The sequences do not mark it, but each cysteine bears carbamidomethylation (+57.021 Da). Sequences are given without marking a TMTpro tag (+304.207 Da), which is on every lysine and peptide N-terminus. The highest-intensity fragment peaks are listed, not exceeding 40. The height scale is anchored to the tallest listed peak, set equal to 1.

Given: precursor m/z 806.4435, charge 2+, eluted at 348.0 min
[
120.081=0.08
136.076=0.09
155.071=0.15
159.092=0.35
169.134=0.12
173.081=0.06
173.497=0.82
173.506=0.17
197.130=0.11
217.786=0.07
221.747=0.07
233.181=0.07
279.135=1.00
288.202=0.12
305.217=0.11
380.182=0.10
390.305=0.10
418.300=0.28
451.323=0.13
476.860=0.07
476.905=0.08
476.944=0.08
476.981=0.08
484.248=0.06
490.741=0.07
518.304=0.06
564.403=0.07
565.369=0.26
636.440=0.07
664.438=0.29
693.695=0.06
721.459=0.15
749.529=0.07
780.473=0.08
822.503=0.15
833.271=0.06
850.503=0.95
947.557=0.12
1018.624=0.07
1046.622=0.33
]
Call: LFVGEPVWTPY
Estimated probability: 99%
Lower-ranked matches: n/a
Mods: only the fixed ones; Molecular formula: C74[13C]7H115N13[15N]2O19; Mass error: +3.4 ppm; Intensity explained: 65%; Bonds covered: 9 of 10; Protein match: Acireductone dioxygenase (Adi1, Q99JT9); Residues: 148-158; Protein's organism: Mus musculus; Peptide ends: one end was not made by the enzyme; Residues the ladder does not order: P10-Y11
Identified fragments:
279.135 → y2
380.182 → y3
418.300 → b1
565.369 → b2
664.438 → b3
721.459 → b4
850.503 → b5
947.557 → b6
1046.622 → b7
390.305 → a1
636.440 → a3
822.503 → a5
1018.624 → a7
169.134 → internal PV-CO
197.130 → internal PV
120.081 → immonium F
136.076 → immonium Y
159.092 → immonium W
305.217 → intact tag

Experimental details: In terms of species, the sample is from Mus musculus. Digestion enzyme: trypsin. Fragmentation by HCD; spectra measured on Orbitrap Fusion.